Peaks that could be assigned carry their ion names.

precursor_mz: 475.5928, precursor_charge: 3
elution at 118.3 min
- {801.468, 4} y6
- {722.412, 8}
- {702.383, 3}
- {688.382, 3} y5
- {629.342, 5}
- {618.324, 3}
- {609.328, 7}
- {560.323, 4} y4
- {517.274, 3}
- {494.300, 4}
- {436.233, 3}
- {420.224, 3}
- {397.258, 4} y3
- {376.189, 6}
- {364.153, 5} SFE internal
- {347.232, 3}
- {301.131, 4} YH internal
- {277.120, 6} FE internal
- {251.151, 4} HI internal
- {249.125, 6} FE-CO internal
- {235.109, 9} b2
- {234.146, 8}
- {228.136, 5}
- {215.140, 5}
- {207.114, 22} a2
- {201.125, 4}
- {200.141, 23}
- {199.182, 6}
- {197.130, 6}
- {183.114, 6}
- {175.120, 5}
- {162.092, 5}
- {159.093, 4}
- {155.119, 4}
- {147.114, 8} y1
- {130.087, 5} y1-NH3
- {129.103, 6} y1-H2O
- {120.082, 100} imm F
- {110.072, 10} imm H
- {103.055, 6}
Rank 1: FSFELLQYHIK
Estimated probability: 99%
Lower-ranked matches: none
Theoretical neutral mass: 1423.7500 Da
Backbone bonds with an ion: 6 of 10
Organism: Candida albicans
Measured neutral mass: 1423.757 Da
Residues whose order the peaks leave open: F1-S2, F3-L5, H9-I10

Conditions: Taxonomy: Candida albicans. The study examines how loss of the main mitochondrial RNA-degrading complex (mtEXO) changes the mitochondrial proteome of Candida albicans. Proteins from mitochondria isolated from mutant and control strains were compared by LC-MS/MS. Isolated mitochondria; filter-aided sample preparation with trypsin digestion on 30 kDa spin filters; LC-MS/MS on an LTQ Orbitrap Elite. Sample conditions: material: isolated mitochondria; extract: FASP trypsin digest. Proteolysis: trypsin. Instrument: LTQ Orbitrap Elite; fragmentation: HCD.